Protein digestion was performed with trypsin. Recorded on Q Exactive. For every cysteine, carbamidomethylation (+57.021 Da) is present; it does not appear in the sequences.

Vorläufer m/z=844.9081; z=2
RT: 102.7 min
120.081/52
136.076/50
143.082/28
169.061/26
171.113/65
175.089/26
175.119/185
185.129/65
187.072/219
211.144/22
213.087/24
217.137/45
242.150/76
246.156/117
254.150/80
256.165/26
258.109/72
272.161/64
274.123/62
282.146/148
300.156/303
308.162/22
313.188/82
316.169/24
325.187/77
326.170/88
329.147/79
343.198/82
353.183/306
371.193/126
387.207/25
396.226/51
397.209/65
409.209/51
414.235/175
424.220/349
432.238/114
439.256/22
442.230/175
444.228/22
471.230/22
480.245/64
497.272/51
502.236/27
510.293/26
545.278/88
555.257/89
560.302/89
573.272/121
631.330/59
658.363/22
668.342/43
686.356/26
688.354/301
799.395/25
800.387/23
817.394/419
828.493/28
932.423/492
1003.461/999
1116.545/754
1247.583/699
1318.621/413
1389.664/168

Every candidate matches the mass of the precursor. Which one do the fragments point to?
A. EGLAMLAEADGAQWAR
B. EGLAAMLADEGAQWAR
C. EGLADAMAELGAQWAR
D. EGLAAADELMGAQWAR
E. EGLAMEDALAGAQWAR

EGLAAMLADEGAQWAR, candidate B. The matched b and y ions number 14 for A, 19 for B, 11 for C, 13 for D and 12 for E.

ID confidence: confident, 99%
Fragment matches:
143.082	internal AA
169.061	b2-H2O
171.113	internal GL
175.119	y1
185.129	internal LA
187.072	b2
242.150	internal GLA
246.156	y2
256.165	internal LAA
258.109	internal EGA
272.161	a3
274.123	internal AAM
282.146	b3-H2O
300.156	b3
313.188	internal GLAA
316.169	internal AML
343.198	a4
353.183	b4-H2O
371.193	b4
387.207	internal LAAM
414.235	a5
424.220	b5-H2O
432.238	y3
442.230	b5
502.236	y9++
545.278	a6
555.257	b6-H2O
573.272	b6
631.330	y5
658.363	a7
668.342	b7-H2O
686.356	b7
688.354	y6
817.394	y7
932.423	y8
1003.461	y9
1116.545	y10
1247.583	y11
1318.621	y12
1389.664	y13